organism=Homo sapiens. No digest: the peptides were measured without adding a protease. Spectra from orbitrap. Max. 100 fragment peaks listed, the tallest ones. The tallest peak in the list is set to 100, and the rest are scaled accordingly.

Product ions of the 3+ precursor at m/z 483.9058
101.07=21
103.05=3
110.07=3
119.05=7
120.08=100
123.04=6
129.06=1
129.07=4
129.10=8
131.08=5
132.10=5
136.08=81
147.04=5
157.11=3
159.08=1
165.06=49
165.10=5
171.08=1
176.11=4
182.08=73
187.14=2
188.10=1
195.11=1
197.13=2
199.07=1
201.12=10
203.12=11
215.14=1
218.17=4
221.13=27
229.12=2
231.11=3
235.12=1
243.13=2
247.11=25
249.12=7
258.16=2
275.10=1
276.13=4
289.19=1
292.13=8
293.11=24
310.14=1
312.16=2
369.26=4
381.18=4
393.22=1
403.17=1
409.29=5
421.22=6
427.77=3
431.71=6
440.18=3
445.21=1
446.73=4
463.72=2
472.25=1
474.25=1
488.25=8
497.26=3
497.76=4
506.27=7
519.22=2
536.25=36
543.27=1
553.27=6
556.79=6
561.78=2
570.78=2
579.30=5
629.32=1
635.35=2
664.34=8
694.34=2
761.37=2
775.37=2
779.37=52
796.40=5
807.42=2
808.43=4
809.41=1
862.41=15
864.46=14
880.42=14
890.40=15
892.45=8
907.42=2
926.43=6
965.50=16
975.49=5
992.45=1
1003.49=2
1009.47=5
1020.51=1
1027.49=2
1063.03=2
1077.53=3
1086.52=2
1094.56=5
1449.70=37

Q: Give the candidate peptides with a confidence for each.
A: RTYDKDITFQY, probability 99%

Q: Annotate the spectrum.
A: immonium Q (101.07); immonium F (120.08); immonium Y (136.08); y1 (182.08); internal IT-CO (187.14); internal IT-H2O (197.13); internal DI-CO (201.12); internal IT (215.14); internal TF-CO (221.13); internal DI (229.12); internal TF-H2O (231.11); internal TF (249.12); b2 (258.16); internal FQ (276.13); y2-H2O (292.13); y2-NH3 (293.11); y2 (310.14); b6-H2O^2 (381.18); a3 (393.22); b3 (421.22); y3-NH3 (440.18); b7^2 (446.73); b8-H2O^2 (488.25); b8^2 (497.26); b4-NH3 (519.22); b4 (536.25); b9-H2O^2 (561.78); b9^2 (570.78); b5 (664.34); b6-H2O (761.37); b6 (779.37); a7 (864.46); b7 (892.45); b8-H2O (975.49); precursor (1449.70)

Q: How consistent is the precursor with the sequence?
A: The calculated m/z equals 483.9051; accordingly, the error equals +1.4 ppm.

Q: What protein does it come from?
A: Calcipressin-1 (RCAN1, P53805), residues 92 to 102.